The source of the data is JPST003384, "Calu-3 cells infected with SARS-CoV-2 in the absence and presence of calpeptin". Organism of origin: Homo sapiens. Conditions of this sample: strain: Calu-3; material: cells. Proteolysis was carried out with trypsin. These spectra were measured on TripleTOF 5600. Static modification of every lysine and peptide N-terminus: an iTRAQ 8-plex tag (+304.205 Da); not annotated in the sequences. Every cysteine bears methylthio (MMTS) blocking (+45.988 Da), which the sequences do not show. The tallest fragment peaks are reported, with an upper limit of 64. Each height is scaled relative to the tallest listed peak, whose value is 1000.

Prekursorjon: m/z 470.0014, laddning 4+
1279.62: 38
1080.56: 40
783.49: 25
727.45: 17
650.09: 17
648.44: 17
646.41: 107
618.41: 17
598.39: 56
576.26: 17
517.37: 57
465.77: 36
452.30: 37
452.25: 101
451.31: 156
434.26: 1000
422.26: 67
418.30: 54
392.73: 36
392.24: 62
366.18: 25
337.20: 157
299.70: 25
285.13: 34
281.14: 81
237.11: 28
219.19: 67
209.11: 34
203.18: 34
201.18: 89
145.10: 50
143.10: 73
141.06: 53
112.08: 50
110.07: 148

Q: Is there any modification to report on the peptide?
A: No reportable modification.

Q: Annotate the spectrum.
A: 598.39 (y2), 299.70 (y2^2), 418.30 (b1), 517.37 (b2), 646.41 (b3), 392.24 (b4^2), 465.77 (b5^2), 1279.62 (b8), 618.41 (a3), 366.18 (internal VEH), 110.07 (H immonium)

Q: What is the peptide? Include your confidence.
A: LVEHFCAEFK [99%]

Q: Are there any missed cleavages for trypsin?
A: None.

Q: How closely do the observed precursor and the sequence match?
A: The expected m/z is 470.0032, making the error -3.8 ppm.